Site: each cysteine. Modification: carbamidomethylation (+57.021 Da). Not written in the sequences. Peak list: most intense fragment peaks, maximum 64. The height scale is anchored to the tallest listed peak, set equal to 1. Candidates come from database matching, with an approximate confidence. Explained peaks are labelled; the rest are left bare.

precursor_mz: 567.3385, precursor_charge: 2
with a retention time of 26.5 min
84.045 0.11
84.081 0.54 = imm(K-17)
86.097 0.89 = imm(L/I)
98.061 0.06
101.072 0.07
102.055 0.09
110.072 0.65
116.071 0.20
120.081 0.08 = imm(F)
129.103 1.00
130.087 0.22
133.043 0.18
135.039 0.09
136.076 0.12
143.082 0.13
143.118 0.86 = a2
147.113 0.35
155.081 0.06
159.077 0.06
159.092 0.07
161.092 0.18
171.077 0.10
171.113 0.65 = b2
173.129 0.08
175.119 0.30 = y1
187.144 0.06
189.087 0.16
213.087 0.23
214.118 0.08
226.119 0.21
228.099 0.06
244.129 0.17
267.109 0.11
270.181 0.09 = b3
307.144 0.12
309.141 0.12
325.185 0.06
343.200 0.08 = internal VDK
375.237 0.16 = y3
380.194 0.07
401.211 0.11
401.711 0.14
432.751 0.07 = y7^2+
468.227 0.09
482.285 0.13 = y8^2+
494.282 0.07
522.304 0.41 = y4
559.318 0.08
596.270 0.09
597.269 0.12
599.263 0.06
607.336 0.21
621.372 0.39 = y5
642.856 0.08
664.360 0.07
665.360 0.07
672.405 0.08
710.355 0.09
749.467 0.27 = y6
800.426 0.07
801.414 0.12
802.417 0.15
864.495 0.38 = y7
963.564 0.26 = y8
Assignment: AVVDKVFLSR
Probability correct: 0.99
Competing matches: none found
Elemental formula: C52H88N14O14
Theoretical neutral mass: 1132.6604 Da
Explained intensity: 44%
Bond coverage: 7 of 9
Protein: ATP-binding cassette sub-family D member 3 (Abcd3, P55096)
Observed mass: 1132.662 Da
Residues the ladder does not order: A1-V2, L8-S9

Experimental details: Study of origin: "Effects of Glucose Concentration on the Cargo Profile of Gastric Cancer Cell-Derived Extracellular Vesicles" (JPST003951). Sample source (organism): Mus musculus. Sample conditions: strain: GAN-KP gastric cancer cells; material: extracellular vesicles from conditioned medium. The peptides result from digestion with trypsin. The instrument was Q Exactive.